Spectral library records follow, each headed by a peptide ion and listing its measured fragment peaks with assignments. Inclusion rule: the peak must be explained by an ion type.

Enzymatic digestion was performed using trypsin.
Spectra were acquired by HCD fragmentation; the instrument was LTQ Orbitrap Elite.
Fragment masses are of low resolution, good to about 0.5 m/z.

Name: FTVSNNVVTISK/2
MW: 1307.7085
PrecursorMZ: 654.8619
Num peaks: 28
129.14 15 y1-H2O+
147.05 16 y1+
216.11 6 y2-H2O+
221.11 87 a2+
231.12 76 b2-H2O+
234.09 37 y2+
249.06 53 b2+
347.30 17 y3+
448.29 53 y4+
449.13 6 y4+ 13C
481.45 6 y9++
547.32 42 y5+
548.32 9 y5+ 13C
646.47 26 y6+
647.41 7 y6+ 13C
744.33 6 b7-H2O+
760.52 19 y7+
761.44 7 y7+ 13C
857.44 6 y8-NH3+
874.50 28 y8+
875.54 9 y8+ 13C
943.53 6 y9-H2O+
944.53 11 b9-H2O+ or y9-NH3+
961.60 100 y9+
1043.68 8 y10-NH3+
1060.63 65 y10+
1061.66 31 y10+ 13C
1161.67 9 y11+
Confidence in the match: 99%

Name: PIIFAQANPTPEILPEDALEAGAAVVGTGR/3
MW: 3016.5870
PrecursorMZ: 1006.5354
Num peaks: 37
390.21 61 y4+
471.27 17 b4+ or y5-H2O+
489.29 49 y5+
542.26 21 b5+
588.37 24 y6+
659.47 40 y7+
730.50 37 y8+
731.39 17 y8+ 13C
741.57 30 b7+
742.49 19 b7+ 13C
757.11 73 y16++
787.52 87 y9+
788.52 29 y9+ 13C
827.55 23 a8+
838.58 17 b8-NH3+
855.45 43 b8+
856.41 24 b8+ 13C
858.55 72 y10+
859.58 17 y10+ 13C
950.70 25 b18-H2O++
952.55 22 b9+
959.55 29 b18++
987.58 64 y11+
988.68 34 y11+ 13C
1000.87 18 prec-H2O+++
1053.68 63 b10+
1054.61 17 b10+ 13C
1100.58 19 y12+
1171.67 17 y13+
1279.77 40 b12+
1286.70 18 y14+
1392.86 26 b13+
1393.87 27 b28++
1505.96 72 b14+
1506.91 27 b14+ 13C
1512.86 100 y16+
1513.87 66 y16+ 13C
Confidence in the match: 99%

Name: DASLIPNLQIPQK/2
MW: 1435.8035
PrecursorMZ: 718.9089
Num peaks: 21
130.07 6 y1-NH3+
147.07 8 y1+
159.03 10 a2+
187.13 20 b2+
256.10 46 b3-H2O+
258.15 16 y2-NH3+
274.13 33 b3+
359.13 10 a4+
369.21 59 b4-H2O+
372.20 50 y3+
373.19 6 y3+ 13C
387.18 37 b4+
469.41 15 y8++
485.33 7 y4+
500.38 8 b5+
726.48 6 y6+
822.50 10 y7-H2O+
937.60 100 y8+
938.58 41 y8+ 13C
1050.74 13 y9+
1232.70 8 y11-H2O+
Confidence in the match: 99%

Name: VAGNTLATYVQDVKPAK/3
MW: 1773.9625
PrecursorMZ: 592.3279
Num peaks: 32
143.23 39 a2+
147.15 9 y1+
171.10 49 b2+
228.18 11 b3+
297.17 7 y3-H2O+
315.23 51 y3+
443.32 25 y4+ or b5+
524.44 12 y9++ or y5-H2O+
542.41 17 y5+
574.82 13 y10++
610.58 43 y11++
657.48 21 y6+
658.43 9 y6+ 13C
667.08 31 y12++ or b13++
708.54 9 y13-H2O++
710.42 7 b8-H2O+
717.64 24 y13++
768.49 11 y7-NH3+
774.62 12 y14++
785.54 36 y7+
786.53 13 y7+ 13C
794.21 26 y15-H2O++
803.20 100 y15++
838.71 69 y16++
884.55 29 y8+
885.52 13 y8+ 13C
1047.65 25 y9+
1048.71 14 y9+ 13C
1148.71 34 y10+
1149.68 21 y10+ 13C
1219.75 36 y11+
1220.71 22 y11+ 13C
Confidence in the match: 99%